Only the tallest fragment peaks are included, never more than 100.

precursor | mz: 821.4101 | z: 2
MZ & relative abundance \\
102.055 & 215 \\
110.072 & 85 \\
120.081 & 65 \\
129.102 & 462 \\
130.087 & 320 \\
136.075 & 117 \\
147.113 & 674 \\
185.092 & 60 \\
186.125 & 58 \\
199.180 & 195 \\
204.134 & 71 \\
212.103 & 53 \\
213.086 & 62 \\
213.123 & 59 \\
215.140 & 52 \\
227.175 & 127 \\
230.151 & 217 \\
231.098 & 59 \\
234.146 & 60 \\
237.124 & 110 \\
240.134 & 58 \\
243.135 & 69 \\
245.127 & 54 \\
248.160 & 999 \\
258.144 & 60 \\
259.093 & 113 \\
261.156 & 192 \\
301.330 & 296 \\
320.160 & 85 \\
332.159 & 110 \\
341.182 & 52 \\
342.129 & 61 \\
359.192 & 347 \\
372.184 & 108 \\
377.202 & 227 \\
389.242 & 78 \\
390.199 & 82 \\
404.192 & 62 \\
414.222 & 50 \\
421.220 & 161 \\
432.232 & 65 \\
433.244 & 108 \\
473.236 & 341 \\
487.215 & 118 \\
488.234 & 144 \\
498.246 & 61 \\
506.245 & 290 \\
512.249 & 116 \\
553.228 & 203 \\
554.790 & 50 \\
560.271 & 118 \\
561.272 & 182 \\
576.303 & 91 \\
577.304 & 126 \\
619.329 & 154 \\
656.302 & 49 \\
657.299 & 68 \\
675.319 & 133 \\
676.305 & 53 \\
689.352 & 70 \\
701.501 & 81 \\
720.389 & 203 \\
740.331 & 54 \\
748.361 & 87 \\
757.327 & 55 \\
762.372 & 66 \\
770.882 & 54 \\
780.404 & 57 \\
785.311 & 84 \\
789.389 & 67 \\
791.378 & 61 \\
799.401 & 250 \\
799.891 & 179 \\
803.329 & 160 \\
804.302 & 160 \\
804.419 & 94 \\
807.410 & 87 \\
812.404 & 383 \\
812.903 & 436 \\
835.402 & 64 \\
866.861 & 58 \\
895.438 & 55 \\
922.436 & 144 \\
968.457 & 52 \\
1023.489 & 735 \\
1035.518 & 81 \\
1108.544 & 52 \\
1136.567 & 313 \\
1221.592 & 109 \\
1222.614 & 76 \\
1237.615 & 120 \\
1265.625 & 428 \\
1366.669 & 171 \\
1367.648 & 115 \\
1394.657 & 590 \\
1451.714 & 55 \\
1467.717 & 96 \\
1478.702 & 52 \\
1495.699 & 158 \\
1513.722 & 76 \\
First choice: TYRWLSSEIEETK [0.99]
PTMs: none
Theoretical neutral mass: 1640.8046 Da
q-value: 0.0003
Interpreted peaks: {"147.113": "y1 +K", "248.160": "y2 +T", "377.202": "y3 +E", "506.245": "y4 +E", "619.329": "y5 +I", "748.361": "y6 +E", "835.402": "y7 +S", "922.436": "y8 +S", "1035.518": "y9 +L", "1221.592": "y10 +W", "689.352": "y11 2+ +R", "770.882": "y12 2+ +Y", "421.220": "b3 +TYR", "720.389": "b5 +WL", "807.410": "b6 +S", "1023.489": "b8 +SE", "512.249": "b8 2+", "1136.567": "b9 +I", "1265.625": "b10 +E", "1394.657": "b11 +E", "1495.699": "b12 +T", "129.102": "y1-H2O", "130.087": "y1-NH3", "230.151": "y2-H2O", "359.192": "y3-H2O", "488.234": "y4-H2O", "762.372": "y12-NH3 2+", "404.192": "b3-NH3", "560.271": "b9-NH3 2+", "237.124": "a2", "1237.615": "a10", "1366.669": "a11", "1467.717": "a12", "812.404": "p-H2O 2+", "812.903": "p-NH3 2+", "213.086": "internal-ET-H2O", "215.140": "internal-EI-CO", "231.098": "internal-ET", "243.135": "internal-EI", "259.093": "internal-EE", "102.055": "E immonium", "136.075": "Y immonium"}

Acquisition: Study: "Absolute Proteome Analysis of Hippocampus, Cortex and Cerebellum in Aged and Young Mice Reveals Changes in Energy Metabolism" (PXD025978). Taxon: Mus musculus. Sample details: strain: C57BL/10J; extract: SDS lysate, MED FASP LysC and trypsin digest. For digestion, trypsin was used. Instrument: Q Exactive HF (fragmentation by HCD).